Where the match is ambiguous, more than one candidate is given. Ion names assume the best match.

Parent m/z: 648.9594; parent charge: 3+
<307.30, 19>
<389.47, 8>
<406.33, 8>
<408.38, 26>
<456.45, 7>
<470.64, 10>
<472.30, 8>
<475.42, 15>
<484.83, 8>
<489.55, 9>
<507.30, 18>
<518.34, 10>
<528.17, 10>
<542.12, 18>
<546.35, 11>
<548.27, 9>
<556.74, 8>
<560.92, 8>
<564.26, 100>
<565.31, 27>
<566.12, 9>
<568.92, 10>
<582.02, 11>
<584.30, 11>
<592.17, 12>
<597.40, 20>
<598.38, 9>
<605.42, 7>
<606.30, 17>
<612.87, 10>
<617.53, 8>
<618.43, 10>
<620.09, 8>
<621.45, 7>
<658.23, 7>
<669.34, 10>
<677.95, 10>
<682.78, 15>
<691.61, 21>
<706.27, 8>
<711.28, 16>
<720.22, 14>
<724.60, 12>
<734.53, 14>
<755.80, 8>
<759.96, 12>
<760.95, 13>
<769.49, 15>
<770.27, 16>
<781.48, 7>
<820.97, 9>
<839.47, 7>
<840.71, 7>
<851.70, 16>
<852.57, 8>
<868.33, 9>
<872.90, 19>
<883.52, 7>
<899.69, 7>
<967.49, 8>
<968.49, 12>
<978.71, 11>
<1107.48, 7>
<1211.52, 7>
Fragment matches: y2 +C(+57.02)K (307.30), y3 +T (408.38), y4 +V (507.30), y5 +G (564.26), y7 +VA (734.53), y9 +DE (978.71), y16^2 (851.70), b7^2 (406.33), b8 +G (868.33), b9 +V (967.49), b10^2 +D (542.12), b11 +E (1211.52), b11^2 (606.30), b13^2 +VA (691.61), b14^2 +G (720.22), b15^2 +V (769.49), y5-18 (546.35), y6-18 (617.53), y6-17 (618.43), b9-18^2 (475.42), b11-18^2 (597.40), y5 iso1 (565.31)
ID: GWGVHNC(+57.02)GVDEVAGVTC(+57.02)K
Posterior probability: 99%
Mods: carbamidomethylation on C7 and carbamidomethylation on C17; Chemical formula: C81H125N25O27S2; Precursor error: -2.8 ppm; Explained intensity: 50%; Backbone bonds with an ion: 10 of 17; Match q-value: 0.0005; Precursor neutral mass: 1943.856 Da

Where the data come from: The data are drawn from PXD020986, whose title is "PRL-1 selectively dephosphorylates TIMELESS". The sample was obtained from Drosophila melanogaster. Sample details: strain: S2; material: cells, immunoprecipitated gel band. Proteins were cut into peptides with trypsin. MS instrument: LTQ Orbitrap Elite | fragmentation: CID. MS2 resolution: low (0.5 m/z tolerance).